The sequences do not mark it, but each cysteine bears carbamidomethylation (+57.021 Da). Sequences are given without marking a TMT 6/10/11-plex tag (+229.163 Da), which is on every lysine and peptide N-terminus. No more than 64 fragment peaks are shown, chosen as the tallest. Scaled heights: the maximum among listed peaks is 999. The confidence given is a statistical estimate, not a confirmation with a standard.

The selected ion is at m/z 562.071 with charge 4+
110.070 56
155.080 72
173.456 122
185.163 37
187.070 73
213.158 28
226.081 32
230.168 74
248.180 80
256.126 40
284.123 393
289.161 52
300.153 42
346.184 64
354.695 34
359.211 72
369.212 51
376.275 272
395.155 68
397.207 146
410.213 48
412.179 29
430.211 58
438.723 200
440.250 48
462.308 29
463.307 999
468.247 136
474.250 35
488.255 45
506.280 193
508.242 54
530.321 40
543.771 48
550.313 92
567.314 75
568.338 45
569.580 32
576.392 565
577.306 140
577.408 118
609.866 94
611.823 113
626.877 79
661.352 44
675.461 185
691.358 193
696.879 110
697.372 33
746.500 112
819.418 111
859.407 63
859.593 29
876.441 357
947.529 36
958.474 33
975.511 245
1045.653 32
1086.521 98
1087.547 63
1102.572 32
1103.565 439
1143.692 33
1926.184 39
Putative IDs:
* EFANQGVQPGELAVISK, secure, 99%
Share of listed intensity explained: 68% | Bonds covered: 13 of 16 | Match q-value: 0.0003 | Measured neutral mass: 2244.255 Da | Residues whose order the peaks leave open: A3-N4, G10-L12
Peak labels: int(PG) at 155.080, int(VI-CO) at 185.163, int(GE) at 187.070, int(VI) at 213.158, whole tag at 230.168, int(PGE) at 284.123, int(GEL) at 300.153, b1 at 359.211, y1 at 376.275, int(PGEL) at 397.207, int(QPGE) at 412.179, y2 at 463.307, int(PGELA) at 468.247, b2 at 506.280, int(PGELAV) at 567.314, y3 at 576.392, y10-H2O 2+ at 626.877, y4 at 675.461, b4 at 691.358, y5 at 746.500, b5 at 819.418, b6-NH3 at 859.407, b6 at 876.441, b7-NH3 at 958.474, b7 at 975.511, y8 at 1045.653, b8 at 1103.565

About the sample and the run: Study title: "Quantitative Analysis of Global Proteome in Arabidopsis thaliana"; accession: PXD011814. The biological material was derived from Arabidopsis thaliana. The sample: material: seedling. Protease: trypsin. Recorded with HCD fragmentation (instrument: Q Exactive).